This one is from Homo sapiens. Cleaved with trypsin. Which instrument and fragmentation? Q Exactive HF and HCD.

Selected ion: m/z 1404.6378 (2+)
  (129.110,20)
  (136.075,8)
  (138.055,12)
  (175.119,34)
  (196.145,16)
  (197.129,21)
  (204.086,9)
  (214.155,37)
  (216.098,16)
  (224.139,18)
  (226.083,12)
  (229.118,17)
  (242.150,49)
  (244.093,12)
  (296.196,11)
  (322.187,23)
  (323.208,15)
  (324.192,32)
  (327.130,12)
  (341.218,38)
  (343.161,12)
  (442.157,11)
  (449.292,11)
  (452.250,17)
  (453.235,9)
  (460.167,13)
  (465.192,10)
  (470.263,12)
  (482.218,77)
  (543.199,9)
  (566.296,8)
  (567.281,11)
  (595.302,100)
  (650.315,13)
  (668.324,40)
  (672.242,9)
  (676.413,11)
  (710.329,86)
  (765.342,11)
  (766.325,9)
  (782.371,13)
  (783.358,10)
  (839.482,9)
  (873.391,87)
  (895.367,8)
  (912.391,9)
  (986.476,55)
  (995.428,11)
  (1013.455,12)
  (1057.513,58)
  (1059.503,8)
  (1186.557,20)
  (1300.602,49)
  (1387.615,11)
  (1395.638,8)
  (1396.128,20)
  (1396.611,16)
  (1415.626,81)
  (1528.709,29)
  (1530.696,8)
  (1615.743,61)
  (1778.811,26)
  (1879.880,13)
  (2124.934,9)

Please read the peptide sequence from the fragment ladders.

The precursor at m/z 1404.6378 with charge 2+ has a neutral mass of 2807.261 Da.

The y-ion series, read from the C-terminus, with a start of 19.018 (water plus a proton):
y1 175.119: +156.101 = R
y2 322.187: +147.068 = F
y3 482.218: +160.031 = C(+57.02)
y4 595.302: +113.084 = L/I
y5 710.329: +115.027 = D
y6 873.391: +163.062 = Y
y7 986.476: +113.085 = L/I
y8 1057.513: +71.037 = A
y9 1186.557: +129.044 = E
y10 1300.602: +114.045 = N
y11 1415.626: +115.024 = D
y12 1528.709: +113.083 = L/I
y13 1615.743: +87.034 = S
y14 1778.811: +163.068 = Y
Intact peptide (MH+) less the final y ion: 1029.46 = a stretch that the mass alone does not identify

We read the b series from the N-terminus, starting from a proton (1.007):
b2 242.150: +241.143 = a gap that may be L/I + Q (this step gives no order)
b3 341.218: +99.068 = V
b4 470.263: +129.045 = E

Joining the ladders at b 470.263 and y 1778.811: 560.20 = a stretch that the mass alone does not identify

So far the sequence reads [241.143 Da]VE[560.20 Da]YSLDNEALYDLC(+57.02)FR, with masses in place of the unread parts. Each L may be isoleucine.

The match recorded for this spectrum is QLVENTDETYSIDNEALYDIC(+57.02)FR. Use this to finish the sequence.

241.143 = QL (calculated 241.143)
560.20 = NTDET (calculated 560.208)
The whole peptide comes to 2807.260 Da, against 2807.261 measured.

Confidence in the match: 99%
Explained peaks: 595.302 = y4, 873.391 = y6, 710.329 = y5, 1415.626 = y11, 482.218 = y3, 1615.743 = y13, 1057.513 = y8, 986.476 = y7, 242.150 = b2, 1300.602 = y10, 668.324 = b6-NH3, 341.218 = b3, 214.155 = a2, 175.119 = y1, 324.192 = b3-NH3, 1528.709 = y12, 1778.811 = y14, 322.187 = y2, 1186.557 = y9, 1396.128 = precursor-NH3²⁺, 224.139 = b2-H2O, 229.118 = internal VE, 452.250 = b4-H2O, 216.098 = internal NT, 323.208 = b3-H2O, 460.167 = internal ENTD, 782.371 = b7-H2O, 343.161 = internal VEN, 244.093 = internal EN, 470.263 = b4, 226.083 = internal EN-H2O, 567.281 = b5-NH3, 783.358 = b7-NH3, 465.192 = y3-NH3, 912.391 = b8-NH3, 453.235 = b4-NH3, 566.296 = b5-H2O, 136.075 = Y immonium, 1395.638 = precursor-H2O²⁺